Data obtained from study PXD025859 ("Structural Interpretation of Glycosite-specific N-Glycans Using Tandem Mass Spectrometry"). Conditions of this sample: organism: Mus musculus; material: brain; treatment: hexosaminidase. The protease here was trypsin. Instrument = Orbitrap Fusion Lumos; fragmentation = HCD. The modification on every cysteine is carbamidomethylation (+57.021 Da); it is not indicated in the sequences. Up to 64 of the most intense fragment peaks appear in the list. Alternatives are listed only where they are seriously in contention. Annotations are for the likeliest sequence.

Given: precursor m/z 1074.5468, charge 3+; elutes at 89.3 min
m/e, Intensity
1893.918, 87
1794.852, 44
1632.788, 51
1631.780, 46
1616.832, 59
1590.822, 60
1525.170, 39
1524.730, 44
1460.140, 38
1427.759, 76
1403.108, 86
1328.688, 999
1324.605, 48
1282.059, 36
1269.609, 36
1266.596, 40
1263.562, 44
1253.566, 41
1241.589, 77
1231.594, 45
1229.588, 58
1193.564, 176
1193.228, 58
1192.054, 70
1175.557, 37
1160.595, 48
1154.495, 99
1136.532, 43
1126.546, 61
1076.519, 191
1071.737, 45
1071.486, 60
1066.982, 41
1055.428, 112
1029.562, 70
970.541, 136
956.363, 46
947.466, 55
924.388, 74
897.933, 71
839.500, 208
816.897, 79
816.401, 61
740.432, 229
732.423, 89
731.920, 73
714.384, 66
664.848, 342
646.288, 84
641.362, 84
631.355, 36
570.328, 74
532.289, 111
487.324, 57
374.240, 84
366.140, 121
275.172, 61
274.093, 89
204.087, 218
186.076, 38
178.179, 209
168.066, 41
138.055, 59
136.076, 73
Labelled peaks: 275.17 -> y2, 374.24 -> y3, 487.32 -> y4, 1029.56 -> y9, 1160.60 -> y10, 1328.69 -> y12, 664.85 -> y12 2+, 1427.76 -> y13, 714.38 -> y13 2+, 1590.82 -> y14, 1126.55 -> y22 2+, 1192.05 -> y23 2+, 1241.59 -> y24 2+, 570.33 -> b5, 641.36 -> b6, 740.43 -> b7, 839.50 -> b8, 970.54 -> b9, 1631.78 -> b17, 1794.85 -> b18, 1893.92 -> b19, 136.08 -> Imm-Y, 1632.79 -> b17 isotope
Sequence: NITQIAVVMGSCTAGGAYVPAMADENIIVQK, 90%
Monoisotopic mass: 3220.5930 Da | Backbone bonds with an ion: 13 of 30 | Source protein: Methylcrotonoyl-CoA carboxylase beta chain, mitochondrial (Mccc2, Q3ULD5) | Residues: 205-235 | Protein's organism: Mus musculus | Residues whose order the peaks leave open: N1-I5, G10-A17, P20-A21, A23-I27, Q30-K31